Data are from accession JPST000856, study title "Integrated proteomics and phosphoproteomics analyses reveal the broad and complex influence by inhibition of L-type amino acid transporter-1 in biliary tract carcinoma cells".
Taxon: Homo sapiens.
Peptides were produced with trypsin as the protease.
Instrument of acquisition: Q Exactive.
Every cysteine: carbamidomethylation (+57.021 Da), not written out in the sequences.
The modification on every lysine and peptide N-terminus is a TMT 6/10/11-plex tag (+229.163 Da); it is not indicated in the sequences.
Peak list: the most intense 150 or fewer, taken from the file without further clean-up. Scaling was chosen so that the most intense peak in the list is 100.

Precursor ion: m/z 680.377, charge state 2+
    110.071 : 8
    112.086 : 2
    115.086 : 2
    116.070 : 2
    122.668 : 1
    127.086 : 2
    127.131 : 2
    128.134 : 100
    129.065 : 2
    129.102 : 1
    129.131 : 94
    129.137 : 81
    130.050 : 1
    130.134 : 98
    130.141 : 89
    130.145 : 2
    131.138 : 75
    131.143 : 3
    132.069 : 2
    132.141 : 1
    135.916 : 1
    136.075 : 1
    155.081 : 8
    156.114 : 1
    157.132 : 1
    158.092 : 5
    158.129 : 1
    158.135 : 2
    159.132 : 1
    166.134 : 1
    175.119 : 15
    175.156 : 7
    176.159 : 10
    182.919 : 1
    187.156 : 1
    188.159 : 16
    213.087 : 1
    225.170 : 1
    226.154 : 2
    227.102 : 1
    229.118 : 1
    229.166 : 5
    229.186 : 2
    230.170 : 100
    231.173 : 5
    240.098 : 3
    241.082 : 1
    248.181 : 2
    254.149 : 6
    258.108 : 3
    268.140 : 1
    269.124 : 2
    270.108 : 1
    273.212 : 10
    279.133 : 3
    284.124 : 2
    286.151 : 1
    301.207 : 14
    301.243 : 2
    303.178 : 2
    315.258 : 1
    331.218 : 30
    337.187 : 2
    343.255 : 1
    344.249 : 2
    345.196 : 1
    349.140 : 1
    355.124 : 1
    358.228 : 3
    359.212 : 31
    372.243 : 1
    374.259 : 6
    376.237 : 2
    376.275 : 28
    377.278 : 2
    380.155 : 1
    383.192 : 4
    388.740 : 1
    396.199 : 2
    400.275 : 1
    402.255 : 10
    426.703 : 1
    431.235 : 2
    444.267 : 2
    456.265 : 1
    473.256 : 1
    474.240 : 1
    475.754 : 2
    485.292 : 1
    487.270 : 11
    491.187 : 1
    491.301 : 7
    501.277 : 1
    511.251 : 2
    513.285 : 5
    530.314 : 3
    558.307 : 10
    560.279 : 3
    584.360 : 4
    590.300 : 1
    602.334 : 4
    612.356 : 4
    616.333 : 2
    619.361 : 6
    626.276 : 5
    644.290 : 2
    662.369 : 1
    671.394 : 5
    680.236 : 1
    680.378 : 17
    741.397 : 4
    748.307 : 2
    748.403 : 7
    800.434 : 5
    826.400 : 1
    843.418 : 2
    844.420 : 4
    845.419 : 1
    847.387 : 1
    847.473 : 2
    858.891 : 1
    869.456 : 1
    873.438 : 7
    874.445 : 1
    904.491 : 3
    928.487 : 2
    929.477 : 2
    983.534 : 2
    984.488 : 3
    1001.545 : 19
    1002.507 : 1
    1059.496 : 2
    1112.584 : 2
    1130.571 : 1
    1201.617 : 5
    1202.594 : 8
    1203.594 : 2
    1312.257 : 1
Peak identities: 127.131 -> tag reporter | 128.134 -> tag reporter | 129.131 -> tag reporter | 129.137 -> tag reporter | 130.134 -> tag reporter | 130.141 -> tag reporter | 130.145 -> tag reporter | 131.138 -> tag reporter | 131.143 -> tag reporter | 132.141 -> tag reporter+i | 230.170 -> cleaved tag | 231.173 -> cleaved tag+i | 254.149 -> internal PGV | 331.218 -> a1 | 359.212 -> b1 | 376.275 -> y1 | 377.278 -> y1+i | 383.192 -> internal PGVE | 456.265 -> b2 | 485.292 -> a3 | 491.301 -> y2 | 501.277 -> y7(2+) | 511.251 -> internal PGVEQ | 513.285 -> b3 | 584.360 -> a4 | 602.334 -> y3-17 | 612.356 -> b4 | 619.361 -> y3 | 626.276 -> internal PGVEQD | 680.378 -> p(2+) | 741.397 -> b5 | 748.403 -> y4 | 847.473 -> y5 | 869.456 -> b6 | 904.491 -> y6 | 983.534 -> y7-18 | 984.488 -> b7 | 1001.545 -> y7
Possible peptides:
  EPGVEQDK	99%
PTMs: only the fixed ones
Backbone bonds with an ion: 7 of 7
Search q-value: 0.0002
Protein match: Discoidin, CUB and LCCL domain-containing protein 2 (DCBLD2, Q96PD2)
Species: Homo sapiens